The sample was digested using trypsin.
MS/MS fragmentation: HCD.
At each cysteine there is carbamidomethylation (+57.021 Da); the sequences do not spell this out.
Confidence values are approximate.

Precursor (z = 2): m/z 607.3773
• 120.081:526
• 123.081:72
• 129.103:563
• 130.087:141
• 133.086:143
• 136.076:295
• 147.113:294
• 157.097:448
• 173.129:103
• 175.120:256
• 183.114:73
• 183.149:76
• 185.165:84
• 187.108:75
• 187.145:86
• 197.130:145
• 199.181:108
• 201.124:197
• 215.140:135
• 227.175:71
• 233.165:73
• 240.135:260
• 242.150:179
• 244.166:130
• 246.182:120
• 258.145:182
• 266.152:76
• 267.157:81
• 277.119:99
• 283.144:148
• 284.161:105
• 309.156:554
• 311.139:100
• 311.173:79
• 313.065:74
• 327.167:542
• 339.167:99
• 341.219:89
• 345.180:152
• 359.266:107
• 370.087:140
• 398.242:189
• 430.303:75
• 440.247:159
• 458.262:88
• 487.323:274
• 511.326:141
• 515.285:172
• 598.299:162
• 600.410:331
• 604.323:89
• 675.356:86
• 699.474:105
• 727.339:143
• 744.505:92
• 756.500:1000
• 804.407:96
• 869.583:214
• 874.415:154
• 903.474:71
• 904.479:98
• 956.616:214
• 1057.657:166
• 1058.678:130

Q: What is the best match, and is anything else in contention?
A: (+43.01)-LTSLGVIGALVK
Match confidence: confident, 99%

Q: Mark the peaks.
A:
ion	m/z
a1	129.103
y1-NH3	130.087
y1	147.113
b1	157.097
int SL-CO	173.129
int SL-H2O	183.114
int SL	201.124
b2-H2O	240.135
int IGA	242.150
y2	246.182
b2	258.145
b3-H2O	327.167
int VIGA	341.219
b3	345.180
y3	359.266
y4	430.303
b4-H2O	440.247
b4	458.262
y5	487.323
b5	515.285
y6	600.410
y7	699.474
y8	756.500
y9	869.583
y10	956.616
y11	1057.657

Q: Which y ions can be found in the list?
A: y1, y2, y3, y4, y5, y6, y7, y8, y9, y10 and y11.